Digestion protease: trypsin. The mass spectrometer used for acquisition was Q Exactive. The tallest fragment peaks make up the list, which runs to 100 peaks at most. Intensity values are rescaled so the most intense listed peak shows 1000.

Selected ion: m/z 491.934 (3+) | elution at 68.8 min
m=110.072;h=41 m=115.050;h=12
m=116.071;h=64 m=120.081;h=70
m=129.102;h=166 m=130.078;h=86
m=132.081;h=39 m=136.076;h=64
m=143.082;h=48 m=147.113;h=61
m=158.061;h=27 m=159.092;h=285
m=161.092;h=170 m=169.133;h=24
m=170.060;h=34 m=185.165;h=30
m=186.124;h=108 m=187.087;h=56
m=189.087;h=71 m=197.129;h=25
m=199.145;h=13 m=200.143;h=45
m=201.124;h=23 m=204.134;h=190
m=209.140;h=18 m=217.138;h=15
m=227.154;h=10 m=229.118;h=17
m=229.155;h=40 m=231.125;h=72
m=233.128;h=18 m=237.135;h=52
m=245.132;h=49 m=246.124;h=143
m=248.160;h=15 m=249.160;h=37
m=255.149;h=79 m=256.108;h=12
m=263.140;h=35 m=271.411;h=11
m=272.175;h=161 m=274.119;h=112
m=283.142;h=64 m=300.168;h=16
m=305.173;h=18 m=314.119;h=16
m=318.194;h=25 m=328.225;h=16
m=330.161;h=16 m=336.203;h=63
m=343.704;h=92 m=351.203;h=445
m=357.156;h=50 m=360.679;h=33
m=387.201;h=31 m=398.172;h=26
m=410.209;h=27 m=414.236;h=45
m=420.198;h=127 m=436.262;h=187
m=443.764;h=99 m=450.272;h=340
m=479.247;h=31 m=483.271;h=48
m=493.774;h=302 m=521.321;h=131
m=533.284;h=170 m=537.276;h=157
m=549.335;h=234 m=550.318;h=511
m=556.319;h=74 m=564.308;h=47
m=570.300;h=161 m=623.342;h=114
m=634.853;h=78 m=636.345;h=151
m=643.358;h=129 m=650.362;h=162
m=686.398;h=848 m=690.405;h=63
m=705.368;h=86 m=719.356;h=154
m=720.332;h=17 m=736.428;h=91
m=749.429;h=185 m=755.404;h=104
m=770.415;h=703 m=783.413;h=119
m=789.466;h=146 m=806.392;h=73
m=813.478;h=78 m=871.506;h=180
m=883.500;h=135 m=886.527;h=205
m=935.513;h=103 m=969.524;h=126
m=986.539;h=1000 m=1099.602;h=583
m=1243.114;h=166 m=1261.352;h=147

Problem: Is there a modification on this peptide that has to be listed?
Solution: No, there is none to report.

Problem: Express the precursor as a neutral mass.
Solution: Computed: 1472.780 Da. Method: (m/z − 1.00728) × 3.

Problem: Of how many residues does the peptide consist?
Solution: 13 amino acid residues.

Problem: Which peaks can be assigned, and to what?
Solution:
147.113	y1 +K
204.134	y2 +G
351.203	y3 +F
450.272	y4 +V
549.335	y5 +V
686.398	y6 +H
343.704	y6++
436.262	y8++ +GK
986.539	y9 +D
493.774	y9++
550.318	y10++ +L
643.358	y11++ +W
189.087	b2 +TS
129.102	y1-H2O
186.124	y2-H2O
969.524	y9-NH3
357.156	b3-H2O
161.092	a2
199.145	int(VV)
201.124	int(LD-CO)
209.140	int(HV-CO)
229.118	int(LD)
237.135	int(HV)
246.124	int(SW-CO)
256.108	int(SW-H2O)
272.175	int(WL-CO)
274.119	int(SW)
300.168	int(WL)
336.203	int(HVV)
387.201	int(SWL)
414.236	int(LDGK)
483.271	int(HVVF)
110.072	Imm-H
120.081	Imm-F
159.092	Imm-W

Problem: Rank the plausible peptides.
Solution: TSWLDGKHVVFGK
Confidence: 99%